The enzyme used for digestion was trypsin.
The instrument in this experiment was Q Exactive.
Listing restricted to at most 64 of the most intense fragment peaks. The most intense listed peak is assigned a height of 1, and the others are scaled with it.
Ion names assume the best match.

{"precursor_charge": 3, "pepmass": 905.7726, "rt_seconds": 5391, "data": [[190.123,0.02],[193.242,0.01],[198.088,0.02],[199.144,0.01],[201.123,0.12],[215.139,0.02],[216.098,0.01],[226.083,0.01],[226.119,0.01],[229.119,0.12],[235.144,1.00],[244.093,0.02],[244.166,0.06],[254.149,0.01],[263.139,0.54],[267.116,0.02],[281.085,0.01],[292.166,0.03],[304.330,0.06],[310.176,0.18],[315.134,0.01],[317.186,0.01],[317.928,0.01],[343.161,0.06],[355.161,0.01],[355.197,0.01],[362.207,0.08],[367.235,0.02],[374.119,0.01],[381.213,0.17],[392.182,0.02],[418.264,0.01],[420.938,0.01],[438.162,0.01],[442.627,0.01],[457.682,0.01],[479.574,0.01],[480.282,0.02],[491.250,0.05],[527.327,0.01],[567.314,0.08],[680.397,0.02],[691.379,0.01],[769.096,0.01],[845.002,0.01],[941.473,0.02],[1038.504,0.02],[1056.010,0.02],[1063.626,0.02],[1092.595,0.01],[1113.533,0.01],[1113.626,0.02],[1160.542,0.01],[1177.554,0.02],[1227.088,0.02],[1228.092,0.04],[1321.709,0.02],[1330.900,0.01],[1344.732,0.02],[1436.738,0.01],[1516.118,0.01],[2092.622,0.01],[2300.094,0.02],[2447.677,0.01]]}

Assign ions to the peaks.
a_2+ = 235.144; b_2+ = 263.139; y_2+ = 310.176; y_3+ = 381.213; internal VE = 229.119; internal LS = 201.123; y_5+ = 567.314; b_3+ = 362.207; internal VEN = 343.161; b_4+ = 491.250; y_2-H2O+ = 292.166; internal EN = 244.093; y_20++ = 1177.554; y_6+ = 680.397; y_21++ = 1227.088; internal NT-H2O = 198.088; y_18++ = 1056.010; y_9+ = 1063.626; y_4+ = 480.282; y_11+ = 1321.709; internal EED = 374.119; internal NT = 216.098; y_12+ = 1436.738; internal VV = 199.144; internal EN-H2O = 226.083

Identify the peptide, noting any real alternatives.
YVVENTEEDLSDEERNLLSVAYK
Chance of being right: 99%

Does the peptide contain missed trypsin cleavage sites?
1, C-terminal to R15.

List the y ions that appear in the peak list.
y2, y3, y4, y5, y6, y9, y11, y12, y18, y20 and y21.

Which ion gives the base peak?
m/z 235.144 is assigned as a_2+, that is, the first 2 residues (YV), charge 1+, minus CO.